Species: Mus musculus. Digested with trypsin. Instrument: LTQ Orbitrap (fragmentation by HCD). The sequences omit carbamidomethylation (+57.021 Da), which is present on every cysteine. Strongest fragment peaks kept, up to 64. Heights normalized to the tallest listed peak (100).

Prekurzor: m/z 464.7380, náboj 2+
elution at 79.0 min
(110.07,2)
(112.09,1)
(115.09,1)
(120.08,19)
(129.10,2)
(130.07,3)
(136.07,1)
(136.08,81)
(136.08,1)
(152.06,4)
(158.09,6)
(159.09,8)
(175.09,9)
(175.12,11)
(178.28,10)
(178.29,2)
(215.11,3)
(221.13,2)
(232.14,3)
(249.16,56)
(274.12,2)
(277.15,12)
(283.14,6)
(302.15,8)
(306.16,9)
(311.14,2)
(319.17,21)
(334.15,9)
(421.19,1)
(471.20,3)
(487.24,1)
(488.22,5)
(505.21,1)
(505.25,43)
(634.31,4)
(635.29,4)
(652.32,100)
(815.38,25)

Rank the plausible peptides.
1. LYFWSGR (almost certain)

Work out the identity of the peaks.
m/z 652.32: y5
m/z 136.08: Y immonium
m/z 249.16: a2
m/z 505.25: y4
m/z 815.38: y6
m/z 319.17: y3
m/z 120.08: F immonium
m/z 277.15: b2
m/z 175.12: y1
m/z 306.16: int FW-CO
m/z 334.15: int FW
m/z 302.15: y3-NH3
m/z 159.09: W immonium
m/z 283.14: int YF-CO
m/z 158.09: y1-NH3
m/z 488.22: y4-NH3
m/z 635.29: y5-NH3
m/z 634.31: y5-H2O
m/z 232.14: y2
m/z 215.11: y2-NH3
m/z 311.14: int YF
m/z 274.12: int WS
m/z 112.09: R-NH3 immonium
m/z 487.24: y4-H2O
m/z 421.19: int FWS

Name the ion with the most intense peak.
The peak at m/z 652.32 belongs to y5, i.e. the last 5 residues (FWSGR), charge 1+.

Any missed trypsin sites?
The peptide contains none.

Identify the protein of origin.
Host cell factor 2 (Hcfc2, Q9D968), residues 327 to 333.

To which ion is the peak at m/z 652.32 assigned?
It is y5 at m/z 652.32: the last 5 residues (FWSGR), charge 1+.